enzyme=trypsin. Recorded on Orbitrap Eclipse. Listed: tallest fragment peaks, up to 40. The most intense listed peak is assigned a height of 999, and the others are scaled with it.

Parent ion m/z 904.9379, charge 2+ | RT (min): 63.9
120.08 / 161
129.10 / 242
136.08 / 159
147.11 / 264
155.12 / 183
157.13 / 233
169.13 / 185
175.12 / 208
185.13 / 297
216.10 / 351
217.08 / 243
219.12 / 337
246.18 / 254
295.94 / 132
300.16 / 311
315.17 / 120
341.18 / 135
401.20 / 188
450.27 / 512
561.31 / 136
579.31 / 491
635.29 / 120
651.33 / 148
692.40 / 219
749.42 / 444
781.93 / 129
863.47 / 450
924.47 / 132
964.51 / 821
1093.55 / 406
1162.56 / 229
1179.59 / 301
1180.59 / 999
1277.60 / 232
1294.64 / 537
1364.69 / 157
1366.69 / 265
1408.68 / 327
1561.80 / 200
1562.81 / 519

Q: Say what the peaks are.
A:
  147.11 y_1 +K
  246.18 y_2 +V
  450.27 y_4 +GF
  579.31 y_5 +E
  692.40 y_6 +L
  749.42 y_7 +G
  863.47 y_8 +N
  964.51 y_9 +T
  1093.55 y_10 +E
  1180.59 y_11 +S
  1294.64 y_12 +N
  1408.68 y_13 +N
  185.13 b_2 +LA
  300.16 b_3 +D
  401.20 b_4 +T
  129.10 y_1-H2O
  561.31 y_5-H2O
  1162.56 y_11-H2O
  1277.60 y_12-NH3
  157.13 a_2
  216.10 int. TN
  217.08 int. DT
  120.08 imm(F)

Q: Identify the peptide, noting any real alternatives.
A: LADTNNSETNGLEGFVK [very strong, 99%]

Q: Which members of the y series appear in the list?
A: y1, y2, y4, y5, y6, y7, y8, y9, y10, y11, y12 and y13.

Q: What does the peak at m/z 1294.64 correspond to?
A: The ion y_12 gives the peak at m/z 1294.64; it corresponds to the last 12 residues (NSETNGLEGFVK), charge 1+.

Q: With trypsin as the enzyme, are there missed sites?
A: There are none.

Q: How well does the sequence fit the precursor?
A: Referenced to the computed m/z of 904.9367, the error is +1.3 ppm.